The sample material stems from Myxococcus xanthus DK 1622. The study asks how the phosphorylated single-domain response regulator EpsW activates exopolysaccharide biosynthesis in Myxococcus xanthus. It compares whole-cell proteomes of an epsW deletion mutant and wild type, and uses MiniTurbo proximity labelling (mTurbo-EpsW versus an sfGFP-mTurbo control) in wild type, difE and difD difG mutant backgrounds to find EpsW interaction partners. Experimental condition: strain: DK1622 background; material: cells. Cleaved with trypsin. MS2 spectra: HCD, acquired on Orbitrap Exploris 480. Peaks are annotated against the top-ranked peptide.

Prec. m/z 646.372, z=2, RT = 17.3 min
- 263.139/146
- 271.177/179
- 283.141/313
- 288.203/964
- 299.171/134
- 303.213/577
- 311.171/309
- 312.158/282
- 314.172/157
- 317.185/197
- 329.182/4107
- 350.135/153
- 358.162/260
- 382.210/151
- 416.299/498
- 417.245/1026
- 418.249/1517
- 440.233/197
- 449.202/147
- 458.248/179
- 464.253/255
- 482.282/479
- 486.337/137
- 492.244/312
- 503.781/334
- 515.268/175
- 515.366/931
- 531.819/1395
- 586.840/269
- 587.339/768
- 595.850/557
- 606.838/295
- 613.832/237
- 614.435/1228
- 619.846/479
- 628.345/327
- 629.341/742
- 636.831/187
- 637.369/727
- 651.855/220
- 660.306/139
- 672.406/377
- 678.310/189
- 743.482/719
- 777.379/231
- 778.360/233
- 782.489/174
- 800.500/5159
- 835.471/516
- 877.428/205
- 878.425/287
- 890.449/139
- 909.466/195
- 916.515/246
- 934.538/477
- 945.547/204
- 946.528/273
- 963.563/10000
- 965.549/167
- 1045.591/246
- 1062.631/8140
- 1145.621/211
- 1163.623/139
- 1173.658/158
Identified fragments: {"y8": 963.563, "y9": 1062.631, "y7": 800.500, "b3": 329.182, "y9++": 531.819, "y5": 614.435, "y4": 515.366, "y10-NH3++": 587.339, "prec-H2O++": 637.369, "y6": 743.482, "y2": 303.213, "y10++": 595.850, "y3": 416.299, "y8++": 482.282, "b4": 492.244, "b3-H2O": 311.171, "b3-NH3": 312.158, "y8-NH3": 946.528, "y10-H2O++": 586.840, "a4": 464.253, "b7": 777.379, "y8-H2O": 945.547, "b6": 678.310, "y7-H2O": 782.489, "y10-NH3": 1173.658, "int. YGE": 350.135, "int. VYGE": 449.202, "int. VY": 263.139, "b6-H2O": 660.306}
Call: TQVYGEVVLRK
Est. probability: 0.99
Mods: none; Share of listed intensity explained: 76%; Bonds covered: 9 of 10; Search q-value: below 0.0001; From protein: exoribonuclease II (MXAN_0024, Q1DGB6); Residues the ladder does not order: R10-K11